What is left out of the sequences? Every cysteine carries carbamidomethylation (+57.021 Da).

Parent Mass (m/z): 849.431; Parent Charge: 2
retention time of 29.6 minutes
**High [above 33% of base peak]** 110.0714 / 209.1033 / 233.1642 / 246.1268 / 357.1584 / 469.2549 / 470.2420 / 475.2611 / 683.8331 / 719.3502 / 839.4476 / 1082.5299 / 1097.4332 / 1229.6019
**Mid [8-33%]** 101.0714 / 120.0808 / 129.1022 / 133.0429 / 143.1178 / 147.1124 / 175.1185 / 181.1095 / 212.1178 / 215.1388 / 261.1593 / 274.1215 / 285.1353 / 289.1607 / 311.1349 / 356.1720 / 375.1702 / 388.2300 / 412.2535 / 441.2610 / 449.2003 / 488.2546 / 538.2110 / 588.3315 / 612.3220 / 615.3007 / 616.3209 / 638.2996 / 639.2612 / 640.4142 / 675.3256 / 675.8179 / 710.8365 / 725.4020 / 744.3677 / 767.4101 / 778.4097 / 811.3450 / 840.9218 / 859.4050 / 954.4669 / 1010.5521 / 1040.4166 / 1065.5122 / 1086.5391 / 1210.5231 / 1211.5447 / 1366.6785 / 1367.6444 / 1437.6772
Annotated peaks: 110.07 -> H immonium, 1229.60 -> y(10)+, 683.83 -> y(11)++, 1082.53 -> y(9)+, 209.10 -> AH internal, 839.45 -> y(7)+, 719.35 -> y(12)++, 233.16 -> a(2)+, 475.26 -> y(4)+, 469.25 -> b(4)+, 954.47 -> y(8)+, 612.32 -> y(5)+, 175.12 -> y(1)+, 181.11 -> AH-CO internal, 441.26 -> a(4)+, 120.08 -> F immonium, 840.92 -> parent-NH3++, 261.16 -> b(2)+, 285.14 -> HF internal, 616.32 -> b(5)+, 356.17 -> AHF internal, 101.07 -> Q immonium, 588.33 -> a(5)+, 1065.51 -> y(9)-NH3+, 1437.68 -> y(12)+, 675.33 -> y(11)-NH3++, 615.30 -> y(10)++, 289.16 -> y(2)+, 725.40 -> y(6)+, 710.84 -> y(12)-NH3++, 388.23 -> y(3)+, 859.41 -> b(7)+, 1086.54 -> b(9)+
Possible peptides: {"FIAHFQDNLHSVNR": "confident, 99%"}
Formula: C76H112N24O21
Monoisotopic mass: 1696.8434 Da
Intensity explained: 64%
Protein: Mediator of RNA polymerase II transcription subunit 27 (MED27, Q6P2C8)
Taxon: Homo sapiens
Precursor neutral mass: 1696.847 Da
Residues the ladder does not order: F1-I2
Further peaks fit a co-eluting peptide: CITIIGGGDTATCCAK/2 at m/z 849.39, with 147.11 -> y(1)+, 274.12 -> b(2)+, 375.17 -> b(3)+, 488.25 -> b(4)+, 538.21 -> y(4)+, 639.26 -> y(5)+, 811.35 -> y(7)+, 1040.42 -> y(10)+, 1097.43 -> y(11)+, 1210.52 -> y(12)+

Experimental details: Organism: Homo sapiens. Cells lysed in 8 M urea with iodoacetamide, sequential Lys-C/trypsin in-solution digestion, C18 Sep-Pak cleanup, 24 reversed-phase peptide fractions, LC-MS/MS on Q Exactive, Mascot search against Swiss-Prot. The sample: run type: fraction series; strain: MHCC97H; material: cells; health: hepatocellular carcinoma; method: Q Exactive, data-dependent LC-MS/MS. Fragmented using HCD.